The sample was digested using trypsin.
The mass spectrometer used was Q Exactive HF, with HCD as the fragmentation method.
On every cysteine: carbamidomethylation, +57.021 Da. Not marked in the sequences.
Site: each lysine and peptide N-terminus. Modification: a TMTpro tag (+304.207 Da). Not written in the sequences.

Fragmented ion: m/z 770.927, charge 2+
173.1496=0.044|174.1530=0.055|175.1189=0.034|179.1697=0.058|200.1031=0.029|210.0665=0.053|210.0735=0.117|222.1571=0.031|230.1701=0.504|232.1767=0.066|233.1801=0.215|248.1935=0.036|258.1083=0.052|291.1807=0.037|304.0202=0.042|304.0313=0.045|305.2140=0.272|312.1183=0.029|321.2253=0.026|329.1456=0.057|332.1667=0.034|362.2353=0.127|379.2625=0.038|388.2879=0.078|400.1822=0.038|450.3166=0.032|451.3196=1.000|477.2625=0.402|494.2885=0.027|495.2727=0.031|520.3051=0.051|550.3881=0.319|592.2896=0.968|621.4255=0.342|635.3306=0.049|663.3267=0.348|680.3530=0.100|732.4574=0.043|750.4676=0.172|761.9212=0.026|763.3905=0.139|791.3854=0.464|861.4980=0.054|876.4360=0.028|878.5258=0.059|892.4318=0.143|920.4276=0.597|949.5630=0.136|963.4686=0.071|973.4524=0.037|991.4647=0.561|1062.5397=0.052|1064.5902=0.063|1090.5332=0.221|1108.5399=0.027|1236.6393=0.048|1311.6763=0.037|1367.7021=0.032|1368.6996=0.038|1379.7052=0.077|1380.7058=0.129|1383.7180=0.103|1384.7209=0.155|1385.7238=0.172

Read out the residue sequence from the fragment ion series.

The precursor, m/z 770.927 with charge state 2+, has neutral mass 1539.839 Da.

y-ion ladder, read starting at the C-terminus, from H2O plus a proton (19.018):
y1 451.3196: +432.3018 = K(+304.21)
y2 550.3881: +99.0685 = V
y3 621.4255: +71.0374 = A
y4 750.4676: +129.0421 = E
y5 878.5258: +128.0582 = Q
y6 949.5630: +71.0372 = A
y7 1064.5902: +115.0272 = D
From the final y ion to the full peptide (MH+): 476.26 = a gap, perhaps D + G, after taking off the terminal +304.21

b series (read from the N-terminus; start 1.007, a proton):
b1 362.2353: +361.2280 = G with the terminal +304.21
b2 477.2625: +115.0272 = D
b3 592.2896: +115.0271 = D
b4 663.3267: +71.0371 = A
b5 791.3854: +128.0587 = Q
b6 920.4276: +129.0422 = E
b7 991.4647: +71.0371 = A
b8 1090.5332: +99.0685 = V
Between the last b ion and the whole peptide (MH+ - H2O): 432.30 = K(+304.21)

The peptide matched here is GDDAQEAVK; its mass is calculated as 1539.839 Da.

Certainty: 99%
Matched peaks:
451.32  y1
550.39  y2
621.43  y3
750.47  y4
878.53  y5
949.56  y6
1064.59  y7
362.24  b1
477.26  b2
592.29  b3
663.33  b4
791.39  b5
920.43  b6
991.46  b7
1090.53  b8
732.46  y4-H2O
861.50  y5-NH3
973.45  b7-H2O
635.33  a4
763.39  a5
892.43  a6
963.47  a7
1062.54  a8
761.92  p-H2O(2+)
200.10  internal AQ
258.11  internal QE
329.15  internal AQE
400.18  internal AQEA
305.21  tag ion